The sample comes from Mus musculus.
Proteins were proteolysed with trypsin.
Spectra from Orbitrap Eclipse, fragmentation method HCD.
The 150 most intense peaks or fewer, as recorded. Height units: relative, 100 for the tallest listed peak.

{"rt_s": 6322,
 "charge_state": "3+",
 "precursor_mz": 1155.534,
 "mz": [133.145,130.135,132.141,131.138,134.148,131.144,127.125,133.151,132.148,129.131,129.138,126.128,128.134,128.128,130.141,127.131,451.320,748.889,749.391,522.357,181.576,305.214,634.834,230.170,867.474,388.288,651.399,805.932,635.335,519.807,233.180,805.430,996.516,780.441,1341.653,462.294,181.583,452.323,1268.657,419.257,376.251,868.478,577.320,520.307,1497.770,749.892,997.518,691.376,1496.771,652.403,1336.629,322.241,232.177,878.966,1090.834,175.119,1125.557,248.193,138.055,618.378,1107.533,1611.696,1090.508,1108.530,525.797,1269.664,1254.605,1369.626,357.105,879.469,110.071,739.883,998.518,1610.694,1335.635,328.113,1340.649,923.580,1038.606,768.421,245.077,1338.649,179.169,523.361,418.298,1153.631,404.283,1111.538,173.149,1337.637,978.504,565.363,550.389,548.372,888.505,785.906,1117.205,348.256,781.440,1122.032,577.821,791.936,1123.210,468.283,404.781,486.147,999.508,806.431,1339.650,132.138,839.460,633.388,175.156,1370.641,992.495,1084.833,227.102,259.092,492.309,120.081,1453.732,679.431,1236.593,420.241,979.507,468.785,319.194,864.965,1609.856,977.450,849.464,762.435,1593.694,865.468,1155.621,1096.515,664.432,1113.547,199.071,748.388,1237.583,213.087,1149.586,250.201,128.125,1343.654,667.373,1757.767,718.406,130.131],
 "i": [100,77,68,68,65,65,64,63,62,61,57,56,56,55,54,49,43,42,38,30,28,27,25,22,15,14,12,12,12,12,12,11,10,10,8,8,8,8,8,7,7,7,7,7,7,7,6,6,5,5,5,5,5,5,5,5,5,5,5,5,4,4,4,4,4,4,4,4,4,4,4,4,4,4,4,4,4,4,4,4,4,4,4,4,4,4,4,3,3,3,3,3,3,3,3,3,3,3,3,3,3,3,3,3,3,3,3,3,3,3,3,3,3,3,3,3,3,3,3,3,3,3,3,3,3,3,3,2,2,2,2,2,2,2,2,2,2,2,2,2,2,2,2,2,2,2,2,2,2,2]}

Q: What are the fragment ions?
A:
451.320	y(1) +K(tmtpro)
522.357	y(2) +A
651.399	y(3) +E
780.441	y(4) +E
867.474	y(5) +S
996.516	y(6) +E
1125.557	y(7) +E
1254.605	y(8) +E
1369.626	y(9) +D
376.251	b(1) +(tmtpro)-A
923.580	b(3) +K(tmtpro)D
462.294	b(3)++
1038.606	b(4) +D
519.807	b(4)++
1153.631	b(5) +D
577.320	b(5)++
1268.657	b(6) +D
634.834	b(6)++
691.376	b(7)++ +I
1496.771	b(8) +D
748.889	b(8)++
1609.856	b(9) +L
805.430	b(9)++
878.966	b(10)++ +F
633.388	y(3)-H2O
762.435	y(4)-H2O
849.464	y(5)-H2O
978.504	y(6)-H2O
1236.593	y(8)-H2O
1610.694	y(12)-H3PO4
1757.767	y(13)-H3PO4
739.883	b(8)-H2O++
999.508	b(13)-H3PO4++
348.256	a(1)
245.077	int(DE)
259.092	int(EE)
120.081	Imm-F
305.214	whole tag
126.128	tag reporter
127.125	tag reporter
127.131	tag reporter
128.125	tag reporter
128.128	tag reporter
128.134	tag reporter
129.131	tag reporter
129.138	tag reporter
130.131	tag reporter
130.135	tag reporter
130.141	tag reporter
131.138	tag reporter
131.144	tag reporter
132.138	tag reporter
132.141	tag reporter
132.148	tag reporter
133.145	tag reporter
133.151	tag reporter
134.148	tag reporter
452.323	y(1) isotope
520.307	b(4)++ isotope
523.361	y(2) isotope
577.821	b(5)++ isotope
635.335	b(6)++ isotope
652.403	y(3) isotope
749.391	b(8)++ isotope
749.892	b(8)++ 2nd isotope
781.440	y(4) isotope
805.932	b(9)++ isotope
806.431	b(9)++ 2nd isotope
868.478	y(5) isotope
879.469	b(10)++ isotope
979.507	y(6)-H2O isotope
997.518	y(6) isotope
998.518	y(6) 2nd isotope
1269.664	b(6) isotope
1370.641	y(9) isotope
1497.770	b(8) isotope
1611.696	y(12)-H3PO4 isotope

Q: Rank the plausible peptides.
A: (tmtpro)-AK(tmtpro)DDDDIDLFGS(ph)DDEEESEEAK(tmtpro)
Confidence: 99%
Other contenders: none

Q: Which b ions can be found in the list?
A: b1, b3, b4, b5, b6, b7, b8, b9 and b10.

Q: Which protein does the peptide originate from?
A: Elongation factor 1-beta (Eef1b, O70251), residues 95 to 116; it is shared, with other genes numbering 1.

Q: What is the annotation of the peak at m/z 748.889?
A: m/z 748.889 corresponds to b(8)++, i.e. the first 8 residues (AKDDDDID), charge 2+.